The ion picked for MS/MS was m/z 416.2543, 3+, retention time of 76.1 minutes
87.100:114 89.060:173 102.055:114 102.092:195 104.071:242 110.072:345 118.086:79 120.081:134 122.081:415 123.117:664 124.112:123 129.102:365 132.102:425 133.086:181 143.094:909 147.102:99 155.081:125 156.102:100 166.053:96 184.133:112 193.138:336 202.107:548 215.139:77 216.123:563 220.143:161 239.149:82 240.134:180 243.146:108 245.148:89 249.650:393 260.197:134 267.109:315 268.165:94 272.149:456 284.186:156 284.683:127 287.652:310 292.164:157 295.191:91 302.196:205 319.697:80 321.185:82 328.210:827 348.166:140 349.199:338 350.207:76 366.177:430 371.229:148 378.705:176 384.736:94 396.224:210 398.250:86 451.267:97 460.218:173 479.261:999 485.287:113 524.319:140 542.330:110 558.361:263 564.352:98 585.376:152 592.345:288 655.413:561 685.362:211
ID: HEVLLPGLQKL [confident]
Mods: none | Theoretical neutral mass: 1245.7445 Da | Mass error: -2.8 ppm | Intensity explained: 38% | Source protein: Fumarate hydratase, mitochondrial (FH, P07954) | Taxon: Homo sapiens | Neutral mass: 1245.741 Da
Ion assignments: y1 132.102, y2 260.197, y5 558.361, y6 655.413, y6^2+ 328.210, b2 267.109, b3 366.177, b4 479.261, b4^2+ 240.134, b5 592.345, y3-17 371.229, y6-17^2+ 319.697, b3-18 348.166, a4 451.267, a5 564.352, internal LPG 268.165, internal PGLQ 396.224, internal PGLQK 524.319, immonium E 102.055, immonium H 110.072

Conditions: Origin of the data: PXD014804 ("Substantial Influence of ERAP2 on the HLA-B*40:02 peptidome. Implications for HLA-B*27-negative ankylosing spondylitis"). Material from Homo sapiens was analysed. Conditions of this sample: strain: HMy2.C1R transfected with HLA-B*40:02; material: B lymphoblastoid cells; extract: HLA class I-bound peptides (W6/32 immunoaffinity, acid elution). The peptides went into the measurement without being digested by a protease. MS/MS on Q Exactive, fragmentation by HCD.